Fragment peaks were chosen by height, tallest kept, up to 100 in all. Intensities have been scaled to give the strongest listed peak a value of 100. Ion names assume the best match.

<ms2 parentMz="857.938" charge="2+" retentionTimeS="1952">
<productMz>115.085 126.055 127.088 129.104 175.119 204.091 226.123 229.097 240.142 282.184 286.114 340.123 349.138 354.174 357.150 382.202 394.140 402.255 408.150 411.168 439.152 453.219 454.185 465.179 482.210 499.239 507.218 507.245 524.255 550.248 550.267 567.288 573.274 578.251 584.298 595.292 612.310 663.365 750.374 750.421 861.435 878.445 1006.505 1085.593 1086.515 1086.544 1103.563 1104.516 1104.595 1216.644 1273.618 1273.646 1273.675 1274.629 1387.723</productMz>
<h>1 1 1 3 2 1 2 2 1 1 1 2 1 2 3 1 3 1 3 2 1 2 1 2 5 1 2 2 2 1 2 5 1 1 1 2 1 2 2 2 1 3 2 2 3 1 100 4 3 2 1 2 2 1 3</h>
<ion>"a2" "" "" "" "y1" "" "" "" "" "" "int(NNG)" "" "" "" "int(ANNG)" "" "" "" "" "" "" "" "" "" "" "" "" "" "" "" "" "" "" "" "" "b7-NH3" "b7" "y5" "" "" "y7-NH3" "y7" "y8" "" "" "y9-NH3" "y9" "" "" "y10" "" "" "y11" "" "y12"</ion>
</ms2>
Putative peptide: AAANNGIPQQSFNLNR, probability 99%
Elemental formula: C72H115N25O24; Calculated mass: 1713.8547 Da; Cleavages seen: 8 of 15; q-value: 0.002; Source protein: Peroxidase (A0A803NSN1); Location: 151-166; Measured neutral mass: 1713.861 Da; Order not shown by the fragments: A1-N4, Q10-S11, F12-N15

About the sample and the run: This sample is of Cannabis sativa origin. Recorded for this sample: material: hypocotyl; treatment: control. Cleaved with trypsin. Acquisition details: instrument TripleTOF 6600, fragmentation CID.